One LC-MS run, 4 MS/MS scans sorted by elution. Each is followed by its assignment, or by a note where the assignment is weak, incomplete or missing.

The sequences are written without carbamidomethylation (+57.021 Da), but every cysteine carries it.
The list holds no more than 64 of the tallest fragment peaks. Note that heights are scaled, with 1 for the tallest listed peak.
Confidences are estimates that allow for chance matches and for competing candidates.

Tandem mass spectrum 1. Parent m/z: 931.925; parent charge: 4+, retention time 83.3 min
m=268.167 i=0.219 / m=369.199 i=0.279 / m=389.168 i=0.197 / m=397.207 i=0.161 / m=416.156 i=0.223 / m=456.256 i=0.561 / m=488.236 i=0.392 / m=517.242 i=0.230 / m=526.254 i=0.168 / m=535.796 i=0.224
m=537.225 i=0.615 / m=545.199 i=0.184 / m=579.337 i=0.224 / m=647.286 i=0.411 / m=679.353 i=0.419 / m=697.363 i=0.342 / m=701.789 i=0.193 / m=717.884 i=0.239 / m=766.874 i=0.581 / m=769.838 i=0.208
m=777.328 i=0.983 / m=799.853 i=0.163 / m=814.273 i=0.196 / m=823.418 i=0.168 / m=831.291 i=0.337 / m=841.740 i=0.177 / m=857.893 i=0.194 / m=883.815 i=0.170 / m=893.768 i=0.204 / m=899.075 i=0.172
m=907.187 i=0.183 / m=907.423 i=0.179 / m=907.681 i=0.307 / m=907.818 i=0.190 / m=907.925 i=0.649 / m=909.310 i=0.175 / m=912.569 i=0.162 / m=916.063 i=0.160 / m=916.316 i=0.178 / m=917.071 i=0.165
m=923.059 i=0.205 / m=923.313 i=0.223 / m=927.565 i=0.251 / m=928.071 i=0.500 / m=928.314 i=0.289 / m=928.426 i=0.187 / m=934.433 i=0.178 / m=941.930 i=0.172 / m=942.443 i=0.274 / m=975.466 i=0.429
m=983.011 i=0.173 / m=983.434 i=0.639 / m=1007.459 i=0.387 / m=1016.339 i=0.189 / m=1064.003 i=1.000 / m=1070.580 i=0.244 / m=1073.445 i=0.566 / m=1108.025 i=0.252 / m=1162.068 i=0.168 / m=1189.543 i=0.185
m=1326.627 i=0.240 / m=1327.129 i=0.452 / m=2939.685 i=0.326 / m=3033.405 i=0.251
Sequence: YEEMNKPSAPLTSHEPAMIPVAEEPDDS[Phospho]PIHGR
ID confidence: 90%
Alternatives: none close
Modified residues: phosphorylation on S28; Backbone bonds with an ion: 9 of 32
Fragment annotation:
m=268.167 i=0.219 <internal-PVA> / m=369.199 i=0.279 <y3> / m=389.168 i=0.197 <b6-H2O^2> / m=397.207 i=0.161 <internal-PVAE> / m=416.156 i=0.223 <unknown> / m=456.256 i=0.561 <unknown> / m=488.236 i=0.392 <y9-H3PO4^2> / m=517.242 i=0.230 <unknown> / m=526.254 i=0.168 <internal-PVAEE> / m=535.796 i=0.224 <unknown>
m=537.225 i=0.615 <y9^2> / m=545.199 i=0.184 <unknown> / m=579.337 i=0.224 <y5> / m=647.286 i=0.411 <unknown> / m=679.353 i=0.419 <unknown> / m=697.363 i=0.342 <unknown> / m=701.789 i=0.193 <y12^2> / m=717.884 i=0.239 <unknown> / m=766.874 i=0.581 <unknown> / m=769.838 i=0.208 <unknown>
m=777.328 i=0.983 <b6-H2O> / m=799.853 i=0.163 <y14^2> / m=814.273 i=0.196 <unknown> / m=823.418 i=0.168 <unknown> / m=831.291 i=0.337 <unknown> / m=841.740 i=0.177 <b23^3> / m=857.893 i=0.194 <b15^2> / m=883.815 i=0.170 <unknown> / m=893.768 i=0.204 <unknown> / m=899.075 i=0.172 <unknown>
m=907.187 i=0.183 <unknown> / m=907.423 i=0.179 <precursor-H3PO4^4> / m=907.681 i=0.307 <precursor-H3PO4^4+i> / m=907.818 i=0.190 <unknown> / m=907.925 i=0.649 <precursor-H3PO4^4+2i> / m=909.310 i=0.175 <unknown> / m=912.569 i=0.162 <unknown> / m=916.063 i=0.160 <unknown> / m=916.316 i=0.178 <unknown> / m=917.071 i=0.165 <unknown>
m=923.059 i=0.205 <unknown> / m=923.313 i=0.223 <unknown> / m=927.565 i=0.251 <unknown> / m=928.071 i=0.500 <unknown> / m=928.314 i=0.289 <unknown> / m=928.426 i=0.187 <unknown> / m=934.433 i=0.178 <unknown> / m=941.930 i=0.172 <b17^2> / m=942.443 i=0.274 <unknown> / m=975.466 i=0.429 <y9-H3PO4>
m=983.011 i=0.173 <unknown> / m=983.434 i=0.639 <unknown> / m=1007.459 i=0.387 <b18^2> / m=1016.339 i=0.189 <unknown> / m=1064.003 i=1.000 <b19^2> / m=1070.580 i=0.244 <unknown> / m=1073.445 i=0.566 <y9> / m=1108.025 i=0.252 <unknown> / m=1162.068 i=0.168 <b21^2> / m=1189.543 i=0.185 <unknown>
m=1326.627 i=0.240 <b24^2> / m=1327.129 i=0.452 <b24^2+i> / m=2939.685 i=0.326 <unknown> / m=3033.405 i=0.251 <unknown>

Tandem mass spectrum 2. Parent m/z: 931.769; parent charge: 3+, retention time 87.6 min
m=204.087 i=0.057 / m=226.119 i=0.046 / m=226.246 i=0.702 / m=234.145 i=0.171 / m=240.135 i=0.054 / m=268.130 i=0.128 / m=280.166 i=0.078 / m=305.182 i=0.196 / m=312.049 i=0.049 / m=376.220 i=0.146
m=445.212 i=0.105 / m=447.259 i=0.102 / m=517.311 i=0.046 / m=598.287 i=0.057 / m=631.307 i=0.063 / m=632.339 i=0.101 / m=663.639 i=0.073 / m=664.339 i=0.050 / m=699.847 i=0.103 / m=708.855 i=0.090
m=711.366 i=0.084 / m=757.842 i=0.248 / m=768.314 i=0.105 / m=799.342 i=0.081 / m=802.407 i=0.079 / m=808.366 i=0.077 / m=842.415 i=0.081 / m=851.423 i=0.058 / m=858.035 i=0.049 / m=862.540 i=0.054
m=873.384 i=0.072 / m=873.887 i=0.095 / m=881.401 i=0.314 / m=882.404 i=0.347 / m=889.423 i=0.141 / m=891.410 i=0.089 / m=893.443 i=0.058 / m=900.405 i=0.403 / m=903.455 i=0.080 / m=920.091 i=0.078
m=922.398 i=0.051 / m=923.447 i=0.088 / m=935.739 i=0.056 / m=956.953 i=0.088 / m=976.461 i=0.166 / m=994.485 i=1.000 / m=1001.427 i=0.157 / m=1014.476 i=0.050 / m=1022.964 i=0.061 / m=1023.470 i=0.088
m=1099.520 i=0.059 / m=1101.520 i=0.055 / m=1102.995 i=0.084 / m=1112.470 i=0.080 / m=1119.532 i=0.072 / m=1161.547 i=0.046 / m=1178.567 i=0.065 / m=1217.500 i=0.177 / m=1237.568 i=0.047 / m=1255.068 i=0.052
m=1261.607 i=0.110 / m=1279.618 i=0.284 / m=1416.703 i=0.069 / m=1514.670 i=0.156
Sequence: APDPGGSGEILPSTPSLSETTS[Phospho]GGAAAASK
ID confidence: 85%
Alternatives: APDPGGSGEILPSTPSLSETT[Phospho]SGGAAAASK - 5%
Modified residues: phosphorylation on S22; Backbone bonds with an ion: 13 of 29; Protein match: SWI/SNF complex subunit SWI3B (SWI3B, Q84JG2); Protein positions: 5-34
Fragment annotation (first sequence):
m=204.087 i=0.057 <unknown> / m=226.119 i=0.046 <unknown> / m=226.246 i=0.702 <unknown> / m=234.145 i=0.171 <y2> / m=240.135 i=0.054 <unknown> / m=268.130 i=0.128 <unknown> / m=280.166 i=0.078 <unknown> / m=305.182 i=0.196 <y3> / m=312.049 i=0.049 <unknown> / m=376.220 i=0.146 <y4>
m=445.212 i=0.105 <unknown> / m=447.259 i=0.102 <y5> / m=517.311 i=0.046 <unknown> / m=598.287 i=0.057 <unknown> / m=631.307 i=0.063 <unknown> / m=632.339 i=0.101 <y8> / m=663.639 i=0.073 <unknown> / m=664.339 i=0.050 <unknown> / m=699.847 i=0.103 <unknown> / m=708.855 i=0.090 <y16-H3PO4^2>
m=711.366 i=0.084 <unknown> / m=757.842 i=0.248 <y16^2> / m=768.314 i=0.105 <b9> / m=799.342 i=0.081 <y9> / m=802.407 i=0.079 <y10-H3PO4> / m=808.366 i=0.077 <y17^2> / m=842.415 i=0.081 <unknown> / m=851.423 i=0.058 <y19-H3PO4^2> / m=858.035 i=0.049 <unknown> / m=862.540 i=0.054 <unknown>
m=873.384 i=0.072 <unknown> / m=873.887 i=0.095 <unknown> / m=881.401 i=0.314 <b10> / m=882.404 i=0.347 <b10+i> / m=889.423 i=0.141 <unknown> / m=891.410 i=0.089 <y19-H2O^2> / m=893.443 i=0.058 <unknown> / m=900.405 i=0.403 <y19^2> / m=903.455 i=0.080 <y11-H3PO4> / m=920.091 i=0.078 <unknown>
m=922.398 i=0.051 <unknown> / m=923.447 i=0.088 <unknown> / m=935.739 i=0.056 <unknown> / m=956.953 i=0.088 <y20^2> / m=976.461 i=0.166 <b11-H2O> / m=994.485 i=1.000 <b11> / m=1001.427 i=0.157 <y11> / m=1014.476 i=0.050 <unknown> / m=1022.964 i=0.061 <unknown> / m=1023.470 i=0.088 <unknown>
m=1099.520 i=0.059 <unknown> / m=1101.520 i=0.055 <unknown> / m=1102.995 i=0.084 <unknown> / m=1112.470 i=0.080 <y12-H2O> / m=1119.532 i=0.072 <y13-H3PO4> / m=1161.547 i=0.046 <unknown> / m=1178.567 i=0.065 <b13> / m=1217.500 i=0.177 <y13> / m=1237.568 i=0.047 <unknown> / m=1255.068 i=0.052 <unknown>
m=1261.607 i=0.110 <b14-H2O> / m=1279.618 i=0.284 <b14> / m=1416.703 i=0.069 <y16-H3PO4> / m=1514.670 i=0.156 <y16>

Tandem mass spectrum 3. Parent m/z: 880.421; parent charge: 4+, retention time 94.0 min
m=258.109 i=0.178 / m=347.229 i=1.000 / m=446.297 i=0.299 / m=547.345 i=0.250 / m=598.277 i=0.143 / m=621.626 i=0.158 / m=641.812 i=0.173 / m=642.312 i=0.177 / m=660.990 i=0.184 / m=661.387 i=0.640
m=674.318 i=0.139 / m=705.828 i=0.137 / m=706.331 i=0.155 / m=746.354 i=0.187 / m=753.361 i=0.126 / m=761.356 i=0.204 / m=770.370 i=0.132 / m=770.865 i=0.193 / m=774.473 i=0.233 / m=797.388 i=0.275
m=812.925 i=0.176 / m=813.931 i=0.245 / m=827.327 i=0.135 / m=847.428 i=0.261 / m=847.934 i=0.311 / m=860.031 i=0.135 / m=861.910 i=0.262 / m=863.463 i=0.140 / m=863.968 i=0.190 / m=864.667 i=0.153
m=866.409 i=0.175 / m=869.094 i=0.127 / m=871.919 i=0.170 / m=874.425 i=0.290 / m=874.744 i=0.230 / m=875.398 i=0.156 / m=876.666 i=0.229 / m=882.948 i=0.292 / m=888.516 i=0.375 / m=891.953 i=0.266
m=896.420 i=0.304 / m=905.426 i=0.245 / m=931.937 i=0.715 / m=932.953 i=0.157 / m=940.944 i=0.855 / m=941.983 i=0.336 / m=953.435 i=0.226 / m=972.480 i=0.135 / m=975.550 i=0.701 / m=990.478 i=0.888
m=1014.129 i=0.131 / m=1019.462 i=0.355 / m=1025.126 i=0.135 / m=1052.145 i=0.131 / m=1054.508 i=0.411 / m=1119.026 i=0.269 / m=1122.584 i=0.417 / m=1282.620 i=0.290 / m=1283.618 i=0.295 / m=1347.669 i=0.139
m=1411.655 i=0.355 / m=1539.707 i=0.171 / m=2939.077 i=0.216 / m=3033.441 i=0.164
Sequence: SS[Phospho]PPPEKPTAHLSLAESAVQECM[Oxidation]SNINTVISK
ID confidence: 50%
Alternatives: SSPPPEKPTAHLS[Phospho]LAESAVQECM[Oxidation]SNINTVISK - 20%; SSPPPEKPT[Phospho]AHLSLAESAVQECM[Oxidation]SNINTVISK - 10%
Fragment annotation (first sequence):
m=258.109 i=0.178 <internal-QE> / m=347.229 i=1.000 <y3> / m=446.297 i=0.299 <y4> / m=547.345 i=0.250 <y5> / m=598.277 i=0.143 <unknown> / m=621.626 i=0.158 <unknown> / m=641.812 i=0.173 <y11^2> / m=642.312 i=0.177 <y11^2+i> / m=660.990 i=0.184 <unknown> / m=661.387 i=0.640 <y6>
m=674.318 i=0.139 <unknown> / m=705.828 i=0.137 <unknown> / m=706.331 i=0.155 <y12^2> / m=746.354 i=0.187 <b21^3> / m=753.361 i=0.126 <b14-NH3^2> / m=761.356 i=0.204 <y13-H2O^2> / m=770.370 i=0.132 <unknown> / m=770.865 i=0.193 <unknown> / m=774.473 i=0.233 <y7> / m=797.388 i=0.275 <b15^2>
m=812.925 i=0.176 <b16-H3PO4^2> / m=813.931 i=0.245 <unknown> / m=827.327 i=0.135 <unknown> / m=847.428 i=0.261 <unknown> / m=847.934 i=0.311 <unknown> / m=860.031 i=0.135 <unknown> / m=861.910 i=0.262 <b16^2> / m=863.463 i=0.140 <unknown> / m=863.968 i=0.190 <unknown> / m=864.667 i=0.153 <unknown>
m=866.409 i=0.175 <unknown> / m=869.094 i=0.127 <unknown> / m=871.919 i=0.170 <unknown> / m=874.425 i=0.290 <unknown> / m=874.744 i=0.230 <unknown> / m=875.398 i=0.156 <unknown> / m=876.666 i=0.229 <unknown> / m=882.948 i=0.292 <unknown> / m=888.516 i=0.375 <y8> / m=891.953 i=0.266 <b18-H3PO4^2>
m=896.420 i=0.304 <b17-H2O^2> / m=905.426 i=0.245 <b17^2> / m=931.937 i=0.715 <b18-H2O^2> / m=932.953 i=0.157 <unknown> / m=940.944 i=0.855 <b18^2> / m=941.983 i=0.336 <unknown> / m=953.435 i=0.226 <b26^3> / m=972.480 i=0.135 <unknown> / m=975.550 i=0.701 <y9> / m=990.478 i=0.888 <b19^2>
m=1014.129 i=0.131 <unknown> / m=1019.462 i=0.355 <unknown> / m=1025.126 i=0.135 <b28^3> / m=1052.145 i=0.131 <unknown> / m=1054.508 i=0.411 <b20^2> / m=1119.026 i=0.269 <b21^2> / m=1122.584 i=0.417 <y10> / m=1282.620 i=0.290 <y11> / m=1283.618 i=0.295 <y11+i> / m=1347.669 i=0.139 <unknown>
m=1411.655 i=0.355 <y12> / m=1539.707 i=0.171 <y13> / m=2939.077 i=0.216 <unknown> / m=3033.441 i=0.164 <unknown>

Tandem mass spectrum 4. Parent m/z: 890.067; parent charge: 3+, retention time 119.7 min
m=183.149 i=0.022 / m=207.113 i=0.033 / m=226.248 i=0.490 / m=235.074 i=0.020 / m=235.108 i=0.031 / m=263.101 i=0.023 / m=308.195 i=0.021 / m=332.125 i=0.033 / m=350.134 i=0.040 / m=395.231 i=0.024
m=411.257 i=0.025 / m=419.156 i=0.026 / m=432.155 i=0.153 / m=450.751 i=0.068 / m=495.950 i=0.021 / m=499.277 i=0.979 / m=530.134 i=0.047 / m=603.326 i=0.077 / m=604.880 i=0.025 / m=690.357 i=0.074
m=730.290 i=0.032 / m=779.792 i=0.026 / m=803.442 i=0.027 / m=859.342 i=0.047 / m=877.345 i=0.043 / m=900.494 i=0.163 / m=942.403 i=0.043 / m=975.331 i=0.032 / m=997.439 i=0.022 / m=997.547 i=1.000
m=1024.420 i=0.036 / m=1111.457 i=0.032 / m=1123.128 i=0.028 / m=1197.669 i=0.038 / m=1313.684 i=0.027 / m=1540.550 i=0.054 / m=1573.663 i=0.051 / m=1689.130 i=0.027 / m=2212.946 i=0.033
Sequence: SM[Oxidation]S[Phospho]QPNSFFSFDSLPPLSPSPFR
ID confidence: 75%
Alternatives: S[Phospho]M[Oxidation]SQPNSFFSFDSLPPLSPSPFR - 20%
Fragment annotation (first sequence):
m=183.149 i=0.022 <unknown> / m=207.113 i=0.033 <internal-SF-CO> / m=226.248 i=0.490 <unknown> / m=235.074 i=0.020 <b2> / m=235.108 i=0.031 <internal-SF> / m=263.101 i=0.023 <internal-FD> / m=308.195 i=0.021 <internal-LPP> / m=332.125 i=0.033 <internal-SFD-H2O> / m=350.134 i=0.040 <internal-SFD> / m=395.231 i=0.024 <internal-SLPP>
m=411.257 i=0.025 <unknown> / m=419.156 i=0.026 <unknown> / m=432.155 i=0.153 <b4-H3PO4> / m=450.751 i=0.068 <y8^2> / m=495.950 i=0.021 <unknown> / m=499.277 i=0.979 <y9^2> / m=530.134 i=0.047 <b4> / m=603.326 i=0.077 <y5> / m=604.880 i=0.025 <unknown> / m=690.357 i=0.074 <y6>
m=730.290 i=0.032 <b7-H3PO4> / m=779.792 i=0.026 <unknown> / m=803.442 i=0.027 <y7> / m=859.342 i=0.047 <unknown> / m=877.345 i=0.043 <b8-H3PO4> / m=900.494 i=0.163 <y8> / m=942.403 i=0.043 <unknown> / m=975.331 i=0.032 <b8> / m=997.439 i=0.022 <unknown> / m=997.547 i=1.000 <y9>
m=1024.420 i=0.036 <b9-H3PO4> / m=1111.457 i=0.032 <b10-H3PO4> / m=1123.128 i=0.028 <unknown> / m=1197.669 i=0.038 <y11> / m=1313.684 i=0.027 <unknown> / m=1540.550 i=0.054 <b13-H2O> / m=1573.663 i=0.051 <b14-H3PO4> / m=1689.130 i=0.027 <unknown> / m=2212.946 i=0.033 <unknown>

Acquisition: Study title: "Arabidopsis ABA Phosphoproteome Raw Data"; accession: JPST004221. The sample material stems from Arabidopsis thaliana. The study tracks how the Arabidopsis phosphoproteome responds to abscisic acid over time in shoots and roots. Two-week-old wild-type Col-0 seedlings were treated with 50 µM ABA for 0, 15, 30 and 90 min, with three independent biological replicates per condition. Peptides were generated by digestion with trypsin. Fragmentation by HCD; spectra measured on Q Exactive.